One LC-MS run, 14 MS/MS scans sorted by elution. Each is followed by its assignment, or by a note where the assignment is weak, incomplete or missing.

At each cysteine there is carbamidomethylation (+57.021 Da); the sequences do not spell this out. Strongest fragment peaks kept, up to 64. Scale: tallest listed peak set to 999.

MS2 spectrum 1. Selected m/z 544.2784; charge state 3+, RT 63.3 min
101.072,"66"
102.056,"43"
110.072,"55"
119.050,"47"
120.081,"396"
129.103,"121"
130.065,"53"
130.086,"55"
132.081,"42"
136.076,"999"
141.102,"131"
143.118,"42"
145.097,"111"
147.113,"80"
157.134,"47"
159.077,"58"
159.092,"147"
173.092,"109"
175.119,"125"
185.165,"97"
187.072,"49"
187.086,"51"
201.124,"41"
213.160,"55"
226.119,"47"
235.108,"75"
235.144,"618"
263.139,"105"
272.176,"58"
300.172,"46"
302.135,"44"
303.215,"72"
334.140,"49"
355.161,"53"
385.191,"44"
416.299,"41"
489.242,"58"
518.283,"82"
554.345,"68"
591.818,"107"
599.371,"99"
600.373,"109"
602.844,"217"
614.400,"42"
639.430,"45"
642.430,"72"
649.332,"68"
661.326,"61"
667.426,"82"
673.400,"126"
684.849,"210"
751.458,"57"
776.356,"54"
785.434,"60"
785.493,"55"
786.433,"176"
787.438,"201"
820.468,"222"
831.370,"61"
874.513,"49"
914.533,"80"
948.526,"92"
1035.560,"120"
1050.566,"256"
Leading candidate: YVADFSQFEQIRK [high]
Fragment annotation: 147.113 y1, 303.215 y2, 416.299 y3, 673.400 y5, 820.468 y6, 948.526 y7, 1035.560 y8, 518.283 y8++, 591.818 y9++, 649.332 y10++, 684.849 y11++, 263.139 b2, 129.103 y1-H2O, 130.086 y1-NH3, 235.144 a2, 159.077 int AD-CO, 187.072 int AD, 235.108 int FS, 334.140 int ADF, 101.072 imm Q, 102.056 imm E, 120.081 imm F, 136.076 imm Y

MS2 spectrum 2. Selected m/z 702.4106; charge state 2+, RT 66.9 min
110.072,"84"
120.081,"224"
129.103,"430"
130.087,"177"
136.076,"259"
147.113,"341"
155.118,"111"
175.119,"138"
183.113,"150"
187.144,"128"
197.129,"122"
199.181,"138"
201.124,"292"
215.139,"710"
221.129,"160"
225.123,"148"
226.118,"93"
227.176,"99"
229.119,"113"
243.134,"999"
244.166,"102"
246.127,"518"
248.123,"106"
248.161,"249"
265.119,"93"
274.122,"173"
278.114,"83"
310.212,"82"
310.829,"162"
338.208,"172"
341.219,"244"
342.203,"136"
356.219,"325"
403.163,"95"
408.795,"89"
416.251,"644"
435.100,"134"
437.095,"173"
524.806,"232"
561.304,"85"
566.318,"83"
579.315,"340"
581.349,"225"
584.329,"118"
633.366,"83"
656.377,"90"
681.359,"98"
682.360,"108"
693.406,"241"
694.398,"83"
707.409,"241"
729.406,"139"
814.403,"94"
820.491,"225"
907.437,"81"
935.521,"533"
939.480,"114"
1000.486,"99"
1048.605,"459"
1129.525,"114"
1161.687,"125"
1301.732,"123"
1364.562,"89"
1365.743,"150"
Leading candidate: ELILDIKYPATK [high]
Fragment annotation: 147.113 y1, 248.161 y2, 416.251 y4, 579.315 y5, 707.409 y6, 820.491 y7, 935.521 y8, 1048.605 y9, 524.806 y9++, 1161.687 y10, 581.349 y10++, 243.134 b2, 356.219 b3, 584.329 b5, 129.103 y1-H2O, 130.087 y1-NH3, 561.304 y5-H2O, 225.123 b2-H2O, 338.208 b3-H2O, 566.318 b5-H2O, 215.139 a2, 693.406 precursor-H2O++, 199.181 int LI-CO, 201.124 int LD-CO, 227.176 int LI, 229.119 int LD, 342.203 int ILD, 136.076 imm Y

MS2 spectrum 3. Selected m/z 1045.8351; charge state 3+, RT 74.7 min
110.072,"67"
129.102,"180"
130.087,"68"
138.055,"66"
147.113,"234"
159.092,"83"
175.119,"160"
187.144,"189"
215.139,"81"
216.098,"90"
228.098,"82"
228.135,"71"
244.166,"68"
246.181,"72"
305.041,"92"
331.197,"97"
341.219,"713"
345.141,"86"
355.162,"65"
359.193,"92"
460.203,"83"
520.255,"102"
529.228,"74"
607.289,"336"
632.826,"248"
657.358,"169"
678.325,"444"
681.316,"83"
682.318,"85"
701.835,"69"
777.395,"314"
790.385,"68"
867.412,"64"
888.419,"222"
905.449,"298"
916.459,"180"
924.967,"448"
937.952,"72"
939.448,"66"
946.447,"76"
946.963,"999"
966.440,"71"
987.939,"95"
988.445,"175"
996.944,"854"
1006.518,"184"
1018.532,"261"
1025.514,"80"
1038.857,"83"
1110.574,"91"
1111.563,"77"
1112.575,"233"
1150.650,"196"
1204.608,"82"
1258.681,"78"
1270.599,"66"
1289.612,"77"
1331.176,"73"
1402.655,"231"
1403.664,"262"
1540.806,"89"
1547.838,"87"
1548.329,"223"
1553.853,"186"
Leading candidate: ITSQEISAAHSYNPSTNEWLQVASMNQK picked at isotope +1 [fairly high]; ITSQEISAAHSYNPSTN(+0.98)EWLQVASMNQK [very low]
Fragment annotation (best match): 147.113 y1, 520.255 y4, 607.289 y5, 678.325 y6, 777.395 y7, 905.449 y8, 1018.532 y9, 1204.608 y10, 215.139 b2, 1402.655 b13, 701.835 b13++, 129.102 y1-H2O, 130.087 y1-NH3, 888.419 y8-NH3, 1270.599 b12-H2O, 187.144 a2, 341.219 int LQV, 345.141 int SQE, 529.228 int PSTNE, 110.072 imm H, 159.092 imm W, 1403.664 b13 13C

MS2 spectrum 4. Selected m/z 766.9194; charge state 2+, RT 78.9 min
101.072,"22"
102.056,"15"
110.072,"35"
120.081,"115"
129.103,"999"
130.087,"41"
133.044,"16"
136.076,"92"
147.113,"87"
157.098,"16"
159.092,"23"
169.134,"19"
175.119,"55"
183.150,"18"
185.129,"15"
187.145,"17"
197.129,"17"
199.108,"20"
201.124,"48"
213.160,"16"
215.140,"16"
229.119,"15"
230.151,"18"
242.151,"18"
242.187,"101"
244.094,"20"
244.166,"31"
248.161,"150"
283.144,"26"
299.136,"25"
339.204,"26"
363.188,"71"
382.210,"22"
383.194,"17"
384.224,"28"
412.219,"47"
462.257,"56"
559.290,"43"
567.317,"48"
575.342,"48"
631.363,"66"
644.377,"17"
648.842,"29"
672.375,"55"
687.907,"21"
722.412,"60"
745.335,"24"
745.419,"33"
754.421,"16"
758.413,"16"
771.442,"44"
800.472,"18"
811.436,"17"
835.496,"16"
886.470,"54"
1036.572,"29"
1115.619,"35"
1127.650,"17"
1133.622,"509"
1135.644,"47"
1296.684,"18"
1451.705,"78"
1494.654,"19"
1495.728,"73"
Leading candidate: (+43.01)-DLKPSNIFLVDTK [high]
Fragment annotation: 147.113 y1, 248.161 y2, 363.188 y3, 462.257 y4, 575.342 y5, 722.412 y6, 835.496 y7, 1036.572 y9, 1133.622 y10, 567.317 y10++, 631.363 y11++, 687.907 y12++, 811.436 b7, 129.103 y1-H2O, 130.087 y1-NH3, 230.151 y2-H2O, 1115.619 y10-H2O, 382.210 b3-H2O, 383.194 b3-NH3, 758.413 precursor-NH3++, 299.136 int PSN, 412.219 int PSNI, 559.290 int PSNIF, 672.375 int PSNIFL, 120.081 imm F

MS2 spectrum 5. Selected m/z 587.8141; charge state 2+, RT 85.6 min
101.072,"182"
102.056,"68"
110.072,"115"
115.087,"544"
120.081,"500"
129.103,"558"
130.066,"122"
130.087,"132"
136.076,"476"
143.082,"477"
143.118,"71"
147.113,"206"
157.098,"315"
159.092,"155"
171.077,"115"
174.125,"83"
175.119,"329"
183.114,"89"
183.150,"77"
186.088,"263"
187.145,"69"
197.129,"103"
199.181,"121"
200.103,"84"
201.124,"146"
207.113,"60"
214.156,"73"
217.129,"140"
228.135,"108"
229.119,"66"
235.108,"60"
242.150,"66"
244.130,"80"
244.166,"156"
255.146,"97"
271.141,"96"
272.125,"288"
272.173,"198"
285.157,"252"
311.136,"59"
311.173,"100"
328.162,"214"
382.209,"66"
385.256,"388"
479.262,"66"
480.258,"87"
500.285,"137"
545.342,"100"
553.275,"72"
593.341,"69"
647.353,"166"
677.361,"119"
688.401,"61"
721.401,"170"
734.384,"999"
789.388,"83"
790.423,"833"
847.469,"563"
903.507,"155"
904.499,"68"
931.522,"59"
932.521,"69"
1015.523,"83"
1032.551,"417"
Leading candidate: (+43.01)-VGQISFDLPR [high]
Fragment annotation: 175.119 y1, 272.173 y2, 385.256 y3, 500.285 y4, 647.353 y5, 734.384 y6, 847.469 y7, 1032.551 y9, 143.082 b1, 200.103 b2, 328.162 b3, 255.146 y2-NH3, 479.262 y8-H2O++, 1015.523 y9-NH3, 311.136 b3-NH3, 115.087 a1, 183.114 int IS-H2O, 186.088 int GQ, 201.124 int IS, 207.113 int SF-CO, 214.156 int QI-CO, 229.119 int DL, 235.108 int SF, 242.150 int QI, 101.072 imm Q, 120.081 imm F

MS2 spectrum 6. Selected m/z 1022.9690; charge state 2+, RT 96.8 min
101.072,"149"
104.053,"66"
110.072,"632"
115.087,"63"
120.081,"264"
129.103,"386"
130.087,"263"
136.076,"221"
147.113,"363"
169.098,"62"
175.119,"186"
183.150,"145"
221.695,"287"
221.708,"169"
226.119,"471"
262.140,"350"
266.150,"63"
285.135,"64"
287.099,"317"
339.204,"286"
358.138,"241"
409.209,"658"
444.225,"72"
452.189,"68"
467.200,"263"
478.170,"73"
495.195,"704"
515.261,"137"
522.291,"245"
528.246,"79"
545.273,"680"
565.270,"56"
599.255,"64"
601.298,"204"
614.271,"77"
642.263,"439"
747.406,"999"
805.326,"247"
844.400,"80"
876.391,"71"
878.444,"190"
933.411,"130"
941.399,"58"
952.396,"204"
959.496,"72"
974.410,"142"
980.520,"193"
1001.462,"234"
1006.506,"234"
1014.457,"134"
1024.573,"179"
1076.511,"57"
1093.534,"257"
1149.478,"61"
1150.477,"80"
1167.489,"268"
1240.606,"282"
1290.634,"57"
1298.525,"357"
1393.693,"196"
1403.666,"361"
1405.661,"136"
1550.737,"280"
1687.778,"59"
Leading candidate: (+43.01)-DQAHFYFSQMPQIFDK [high]
Fragment annotation: 147.113 y1, 262.140 y2, 409.209 y3, 522.291 y4, 747.406 y6, 878.444 y7, 1006.506 y8, 1093.534 y9, 1240.606 y10, 1403.666 y11, 1550.737 y12, 844.400 y13++, 287.099 b2, 358.138 b3, 495.195 b4, 642.263 b5, 805.326 b6, 952.396 b7, 1167.489 b9, 1298.525 b10, 129.103 y1-H2O, 130.087 y1-NH3, 1076.511 y9-NH3, 478.170 b4-NH3, 1149.478 b9-H2O, 941.399 b15-NH3++, 467.200 a4, 614.271 a5, 1014.457 precursor-NH3++, 226.119 int PQ, 285.135 int HF, 339.204 int PQI, 601.298 int PQIFD, 101.072 imm Q, 104.053 imm M, 110.072 imm H, 120.081 imm F, 136.076 imm Y, 1150.477 b9-H2O 13C

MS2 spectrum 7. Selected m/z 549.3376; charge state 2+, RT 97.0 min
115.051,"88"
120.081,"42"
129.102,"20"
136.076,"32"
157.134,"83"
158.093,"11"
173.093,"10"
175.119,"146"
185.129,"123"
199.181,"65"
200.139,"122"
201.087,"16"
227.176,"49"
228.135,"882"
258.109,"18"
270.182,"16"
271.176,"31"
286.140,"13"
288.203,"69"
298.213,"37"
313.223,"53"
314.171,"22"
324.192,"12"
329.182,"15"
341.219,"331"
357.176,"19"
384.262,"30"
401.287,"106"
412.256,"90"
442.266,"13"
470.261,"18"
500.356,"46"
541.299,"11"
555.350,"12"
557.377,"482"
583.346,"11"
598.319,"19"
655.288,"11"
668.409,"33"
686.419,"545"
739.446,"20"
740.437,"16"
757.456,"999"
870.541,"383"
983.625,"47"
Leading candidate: (+43.01)-ALLAEGVILR [high]
Fragment annotation: 175.119 y1, 288.203 y2, 401.287 y3, 500.356 y4, 557.377 y5, 686.419 y6, 757.456 y7, 870.541 y8, 983.625 y9, 115.051 b1, 228.135 b2, 341.219 b3, 412.256 b4, 541.299 b5, 598.319 b6, 158.093 y1-NH3, 271.176 y2-NH3, 384.262 y3-NH3, 668.409 y6-H2O, 739.446 y7-H2O, 740.437 y7-NH3, 200.139 a2, 313.223 a3, 157.134 int LA-CO, 173.093 int AE-CO, 185.129 int LA, 199.181 int LL-CO, 201.087 int AE, 227.176 int LL, 258.109 int AEG, 270.182 int GVI, 286.140 int EGV, 298.213 int LLA, 314.171 int LAE, 357.176 int AEGV

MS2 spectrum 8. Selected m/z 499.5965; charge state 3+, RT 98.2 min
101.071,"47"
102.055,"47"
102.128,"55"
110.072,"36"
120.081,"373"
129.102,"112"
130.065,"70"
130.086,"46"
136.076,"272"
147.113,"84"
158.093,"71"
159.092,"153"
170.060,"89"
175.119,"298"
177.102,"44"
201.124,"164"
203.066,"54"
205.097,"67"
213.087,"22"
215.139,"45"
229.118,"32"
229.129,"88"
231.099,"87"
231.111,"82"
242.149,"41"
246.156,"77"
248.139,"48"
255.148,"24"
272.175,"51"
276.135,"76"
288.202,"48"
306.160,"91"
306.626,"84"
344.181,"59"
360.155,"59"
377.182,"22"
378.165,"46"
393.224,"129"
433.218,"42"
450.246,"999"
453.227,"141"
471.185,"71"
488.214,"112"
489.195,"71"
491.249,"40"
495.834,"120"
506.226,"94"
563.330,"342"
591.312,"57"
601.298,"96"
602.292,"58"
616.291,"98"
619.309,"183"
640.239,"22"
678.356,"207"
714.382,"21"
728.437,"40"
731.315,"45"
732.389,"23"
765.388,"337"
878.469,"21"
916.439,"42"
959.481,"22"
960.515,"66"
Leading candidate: QFTELLSDIGFAR [high]
Fragment annotation: 175.119 y1, 246.156 y2, 393.224 y3, 450.246 y4, 563.330 y5, 678.356 y6, 765.388 y7, 878.469 y8, 276.135 b2, 377.182 b3, 506.226 b4, 619.309 b5, 732.389 b6, 158.093 y1-NH3, 229.129 y2-NH3, 433.218 y4-NH3, 360.155 b3-NH3, 488.214 b4-H2O, 489.195 b4-NH3, 601.298 b5-H2O, 714.382 b6-H2O, 916.439 b8-H2O, 101.071 a1, 248.139 a2, 591.312 a5, 177.102 int GF-CO, 201.124 int LS, 203.066 int SD, 205.097 int GF, 213.087 int TE-H2O, 229.118 int DI, 231.099 int TE, 344.181 int TEL, 378.165 int FTE, 491.249 int FTEL, 102.055 imm E, 120.081 imm F

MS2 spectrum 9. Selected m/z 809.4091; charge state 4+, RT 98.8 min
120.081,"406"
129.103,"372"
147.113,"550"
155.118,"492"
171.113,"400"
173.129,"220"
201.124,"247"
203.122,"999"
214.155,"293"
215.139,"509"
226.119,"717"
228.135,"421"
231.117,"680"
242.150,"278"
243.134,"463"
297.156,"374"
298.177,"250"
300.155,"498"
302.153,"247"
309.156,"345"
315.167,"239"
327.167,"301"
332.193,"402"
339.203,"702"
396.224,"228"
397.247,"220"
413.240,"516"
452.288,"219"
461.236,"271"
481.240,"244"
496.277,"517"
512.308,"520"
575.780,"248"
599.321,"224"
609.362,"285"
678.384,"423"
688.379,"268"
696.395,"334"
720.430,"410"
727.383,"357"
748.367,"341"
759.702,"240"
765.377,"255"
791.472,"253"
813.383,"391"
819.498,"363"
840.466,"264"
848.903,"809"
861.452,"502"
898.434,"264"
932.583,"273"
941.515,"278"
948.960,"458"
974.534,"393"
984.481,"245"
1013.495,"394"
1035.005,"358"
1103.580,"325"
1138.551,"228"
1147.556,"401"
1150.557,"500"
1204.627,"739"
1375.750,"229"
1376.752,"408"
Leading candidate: VMASPLQITPQTATVAFDNVHFEYIEGQK [high]
Fragment annotation: 147.113 y1, 332.193 y3, 461.236 y4, 1013.495 y8, 1150.557 y9, 575.780 y9++, 813.383 y13++, 848.903 y14++, 898.434 y15++, 948.960 y16++, 984.481 y17++, 1035.005 y18++, 1147.556 y20++, 765.377 y20+++, 231.117 b2, 302.153 b3, 599.321 b6, 727.383 b7, 840.466 b8, 941.515 b9, 129.103 y1-H2O, 315.167 y3-NH3, 1138.551 y20-H2O++, 203.122 a2, 298.177 int SPL, 300.155 int IEG, 309.156 int TPQ-H2O, 327.167 int TPQ, 339.203 int PLQ, 452.288 int PLQI, 120.081 imm F

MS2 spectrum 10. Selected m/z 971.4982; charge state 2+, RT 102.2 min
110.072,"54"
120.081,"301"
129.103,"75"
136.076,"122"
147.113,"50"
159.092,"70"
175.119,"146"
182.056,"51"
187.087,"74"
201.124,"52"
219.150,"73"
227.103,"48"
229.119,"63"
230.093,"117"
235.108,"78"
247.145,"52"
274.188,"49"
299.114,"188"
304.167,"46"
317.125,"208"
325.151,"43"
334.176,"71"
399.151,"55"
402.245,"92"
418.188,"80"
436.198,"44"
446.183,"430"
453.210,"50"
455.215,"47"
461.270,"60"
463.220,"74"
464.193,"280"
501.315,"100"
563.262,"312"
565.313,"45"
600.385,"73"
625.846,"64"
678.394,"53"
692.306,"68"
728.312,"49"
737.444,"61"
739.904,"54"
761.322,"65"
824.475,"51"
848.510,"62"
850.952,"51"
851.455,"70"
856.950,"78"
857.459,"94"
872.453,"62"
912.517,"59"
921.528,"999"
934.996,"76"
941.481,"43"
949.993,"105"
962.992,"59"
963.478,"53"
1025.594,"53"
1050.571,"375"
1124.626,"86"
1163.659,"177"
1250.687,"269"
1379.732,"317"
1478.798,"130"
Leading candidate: (+43.01)-WSFVESLEPSHVVQVR [high]
Fragment annotation: 175.119 y1, 274.188 y2, 402.245 y3, 501.315 y4, 600.385 y5, 737.444 y6, 824.475 y7, 921.528 y8, 461.270 y8++, 1050.571 y9, 1163.659 y10, 1250.687 y11, 625.846 y11++, 1379.732 y12, 1478.798 y13, 739.904 y13++, 856.950 y15++, 230.093 b1, 317.125 b2, 464.193 b3, 563.262 b4, 692.306 b5, 299.114 b2-H2O, 446.183 b3-H2O, 761.322 b6-H2O, 436.198 a3, 201.124 int SL, 219.150 int FV-CO, 227.103 int EP, 229.119 int VE, 235.108 int SF, 247.145 int FV, 334.176 int SFV, 463.220 int SFVE, 110.072 imm H, 120.081 imm F, 159.092 imm W, 857.459 y15++ 13C

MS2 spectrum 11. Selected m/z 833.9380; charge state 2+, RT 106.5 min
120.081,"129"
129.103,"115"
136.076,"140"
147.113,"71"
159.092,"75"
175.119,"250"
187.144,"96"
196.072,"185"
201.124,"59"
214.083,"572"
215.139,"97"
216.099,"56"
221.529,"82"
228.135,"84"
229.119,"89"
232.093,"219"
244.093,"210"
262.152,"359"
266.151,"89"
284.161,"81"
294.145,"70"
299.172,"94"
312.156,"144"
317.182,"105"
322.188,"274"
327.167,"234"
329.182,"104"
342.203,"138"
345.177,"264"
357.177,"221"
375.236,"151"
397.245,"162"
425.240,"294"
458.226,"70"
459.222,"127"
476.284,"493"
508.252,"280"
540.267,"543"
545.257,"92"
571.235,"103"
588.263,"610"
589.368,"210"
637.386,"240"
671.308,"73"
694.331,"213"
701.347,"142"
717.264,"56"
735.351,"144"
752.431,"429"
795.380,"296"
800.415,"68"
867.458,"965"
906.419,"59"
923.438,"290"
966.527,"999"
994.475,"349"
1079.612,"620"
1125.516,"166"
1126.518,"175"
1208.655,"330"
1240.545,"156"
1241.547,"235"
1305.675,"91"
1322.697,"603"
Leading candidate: (+43.01)-STLNELVDYITISR [high]
Fragment annotation: 175.119 y1, 262.152 y2, 375.236 y3, 476.284 y4, 589.368 y5, 752.431 y6, 867.458 y7, 966.527 y8, 1079.612 y9, 1208.655 y10, 1322.697 y11, 232.093 b2, 345.177 b3, 459.222 b4, 588.263 b5, 701.347 b6, 800.415 b7, 1305.675 y11-NH3, 214.083 b2-H2O, 327.167 b3-H2O, 571.235 b5-NH3, 317.182 a3, 187.144 int TL-CO, 201.124 int IS, 215.139 int TL, 216.099 int NE-CO, 228.135 int LN, 244.093 int NE, 329.182 int TLN, 342.203 int ELV, 357.177 int LNE, 458.226 int TLNE, 136.076 imm Y

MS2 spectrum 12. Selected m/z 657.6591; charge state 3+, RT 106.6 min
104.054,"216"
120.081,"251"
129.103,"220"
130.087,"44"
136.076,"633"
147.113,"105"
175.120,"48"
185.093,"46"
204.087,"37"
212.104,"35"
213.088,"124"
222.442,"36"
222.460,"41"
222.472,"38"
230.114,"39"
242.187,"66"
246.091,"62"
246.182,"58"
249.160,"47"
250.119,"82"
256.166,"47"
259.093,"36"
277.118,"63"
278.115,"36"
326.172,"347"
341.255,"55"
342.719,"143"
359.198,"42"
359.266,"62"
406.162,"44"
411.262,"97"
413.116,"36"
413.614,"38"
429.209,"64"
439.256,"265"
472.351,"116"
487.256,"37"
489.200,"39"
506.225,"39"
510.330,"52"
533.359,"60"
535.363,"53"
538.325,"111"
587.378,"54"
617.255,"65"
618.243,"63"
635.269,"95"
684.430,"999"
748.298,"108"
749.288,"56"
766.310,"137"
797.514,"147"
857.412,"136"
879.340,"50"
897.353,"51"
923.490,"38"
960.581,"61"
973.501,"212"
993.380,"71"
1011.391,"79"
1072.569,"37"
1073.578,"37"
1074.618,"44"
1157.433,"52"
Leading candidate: QTFEEMMNYIPDLLVK [high]
Fragment annotation: 147.113 y1, 246.182 y2, 359.266 y3, 472.351 y4, 587.378 y5, 684.430 y6, 342.719 y6++, 797.514 y7, 960.581 y8, 1074.618 y9, 230.114 b2, 506.225 b4, 635.269 b5, 766.310 b6, 897.353 b7, 1011.391 b8, 129.103 y1-H2O, 130.087 y1-NH3, 341.255 y3-H2O, 212.104 b2-H2O, 213.088 b2-NH3, 489.200 b4-NH3, 617.255 b5-H2O, 618.243 b5-NH3, 748.298 b6-H2O, 749.288 b6-NH3, 879.340 b7-H2O, 993.380 b8-H2O, 1157.433 b9-NH3, 246.091 int MN, 250.119 int NY-CO, 259.093 int EE, 277.118 int FE, 278.115 int NY, 326.172 int IPD, 406.162 int FEE, 439.256 int IPDL, 538.325 int PDLLV, 104.054 imm M, 120.081 imm F, 136.076 imm Y

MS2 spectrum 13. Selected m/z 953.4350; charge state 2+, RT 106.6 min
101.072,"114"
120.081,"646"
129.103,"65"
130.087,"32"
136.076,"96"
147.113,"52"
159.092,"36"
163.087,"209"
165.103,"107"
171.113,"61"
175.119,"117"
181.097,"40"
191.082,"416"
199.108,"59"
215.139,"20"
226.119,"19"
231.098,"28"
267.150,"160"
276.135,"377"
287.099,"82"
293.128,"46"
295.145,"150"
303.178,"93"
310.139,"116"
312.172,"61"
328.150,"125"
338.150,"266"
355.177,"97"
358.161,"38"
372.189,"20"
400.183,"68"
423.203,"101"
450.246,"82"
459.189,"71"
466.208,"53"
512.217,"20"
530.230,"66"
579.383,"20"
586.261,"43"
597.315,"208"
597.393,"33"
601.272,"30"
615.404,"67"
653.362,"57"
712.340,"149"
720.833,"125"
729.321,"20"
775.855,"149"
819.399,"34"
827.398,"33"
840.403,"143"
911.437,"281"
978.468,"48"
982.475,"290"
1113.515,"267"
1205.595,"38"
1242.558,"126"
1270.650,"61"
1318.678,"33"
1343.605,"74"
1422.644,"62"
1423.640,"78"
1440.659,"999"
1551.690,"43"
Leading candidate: (+43.01)-FFQPTEMAAQDFFQR [high]
Fragment annotation: 175.119 y1, 303.178 y2, 450.246 y3, 597.315 y4, 712.340 y5, 840.403 y6, 911.437 y7, 982.475 y8, 1113.515 y9, 1242.558 y10, 1343.605 y11, 1440.659 y12, 720.833 y12++, 191.082 b1, 338.150 b2, 466.208 b3, 1422.644 y12-H2O, 1423.640 y12-NH3, 1551.690 y13-NH3, 775.855 y13-H2O++, 163.087 a1, 171.113 int PT-CO, 181.097 int PT-H2O, 199.108 int PT, 226.119 int QP, 231.098 int TE, 267.150 int FF-CO, 276.135 int FQ, 295.145 int FF, 310.139 int PTE-H2O, 328.150 int PTE, 423.203 int FFQ, 459.189 int PTEM, 530.230 int PTEMA, 101.072 imm Q, 120.081 imm F

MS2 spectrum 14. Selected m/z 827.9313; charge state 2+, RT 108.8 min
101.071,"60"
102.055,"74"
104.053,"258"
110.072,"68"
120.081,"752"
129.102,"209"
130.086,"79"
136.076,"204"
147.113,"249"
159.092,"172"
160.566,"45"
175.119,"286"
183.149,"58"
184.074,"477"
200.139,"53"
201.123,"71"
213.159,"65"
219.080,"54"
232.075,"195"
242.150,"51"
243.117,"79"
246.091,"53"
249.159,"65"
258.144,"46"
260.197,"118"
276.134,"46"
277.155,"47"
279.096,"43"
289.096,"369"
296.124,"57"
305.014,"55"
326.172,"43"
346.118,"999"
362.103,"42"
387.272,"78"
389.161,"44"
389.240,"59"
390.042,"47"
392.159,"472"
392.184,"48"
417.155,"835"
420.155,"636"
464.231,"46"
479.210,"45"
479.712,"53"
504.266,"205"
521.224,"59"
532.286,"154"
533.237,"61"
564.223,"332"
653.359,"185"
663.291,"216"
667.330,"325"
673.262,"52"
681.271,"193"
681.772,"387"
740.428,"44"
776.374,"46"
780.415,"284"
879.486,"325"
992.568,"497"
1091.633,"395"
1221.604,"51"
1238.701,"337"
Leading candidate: (+43.01)-GMGGAFVLVLYDEIK [low]; (+43.01)-GMGGAFVLVLYDELK [low]
Mass alone cannot separate the I and L versions.
Fragment annotation (best match): 147.113 y1, 260.197 y2, 389.240 y3, 504.266 y4, 667.330 y5, 780.415 y6, 879.486 y7, 992.568 y8, 1091.633 y9, 1238.701 y10, 232.075 b2, 289.096 b3, 346.118 b4, 417.155 b5, 564.223 b6, 663.291 b7, 776.374 b8, 129.102 y1-H2O, 130.086 y1-NH3, 389.161 a5, 213.159 int VL, 246.091 int MGG, 249.159 int LY-CO, 276.134 int GAF, 277.155 int LY, 279.096 int YD, 392.184 int LYD, 521.224 int LYDE, 102.055 imm E, 104.053 imm M, 120.081 imm F, 136.076 imm Y

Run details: Species sampled: Homo sapiens. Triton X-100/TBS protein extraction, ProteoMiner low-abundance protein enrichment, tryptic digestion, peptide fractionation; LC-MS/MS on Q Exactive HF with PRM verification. Sample conditions: material: bladder tissue; method: LC-MS/MS, Q Exactive HF. Protease: trypsin. Fragmentation method: HCD.